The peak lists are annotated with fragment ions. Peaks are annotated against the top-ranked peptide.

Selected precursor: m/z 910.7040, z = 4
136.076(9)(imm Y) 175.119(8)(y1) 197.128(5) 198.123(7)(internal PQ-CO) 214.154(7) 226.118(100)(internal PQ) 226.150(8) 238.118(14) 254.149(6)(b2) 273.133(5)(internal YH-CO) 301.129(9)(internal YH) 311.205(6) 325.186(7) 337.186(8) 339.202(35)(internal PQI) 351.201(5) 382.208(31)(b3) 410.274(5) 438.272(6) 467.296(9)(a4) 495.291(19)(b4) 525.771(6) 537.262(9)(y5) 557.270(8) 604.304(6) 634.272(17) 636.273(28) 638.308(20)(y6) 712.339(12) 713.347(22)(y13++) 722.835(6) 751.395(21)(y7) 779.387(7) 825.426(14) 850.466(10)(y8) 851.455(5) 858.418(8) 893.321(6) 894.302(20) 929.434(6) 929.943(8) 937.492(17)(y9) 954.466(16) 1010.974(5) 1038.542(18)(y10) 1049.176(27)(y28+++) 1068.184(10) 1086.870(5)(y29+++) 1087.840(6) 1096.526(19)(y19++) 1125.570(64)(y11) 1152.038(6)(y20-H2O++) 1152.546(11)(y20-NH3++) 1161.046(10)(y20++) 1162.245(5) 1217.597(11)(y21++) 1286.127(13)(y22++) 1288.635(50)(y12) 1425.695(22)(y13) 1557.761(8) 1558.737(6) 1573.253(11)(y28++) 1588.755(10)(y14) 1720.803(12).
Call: (+57.02)-VPQIPFGSSVHIEPYTELYHYSTSVITSSSTR (confidence 65%)
Observed mass: 3638.787 Da

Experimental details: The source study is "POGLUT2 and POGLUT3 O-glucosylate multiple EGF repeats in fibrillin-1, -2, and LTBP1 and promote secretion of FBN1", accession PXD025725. The biological source of the sample is Homo sapiens. Sample details: strain: HEK293T; material: recombinant protein purified from conditioned medium; genotype: wild type; protein: FBN1 N-terminal fragment. Enzyme used for proteolysis: trypsin. The peptide ions were fragmented by HCD; the mass spectrometer was Q Exactive.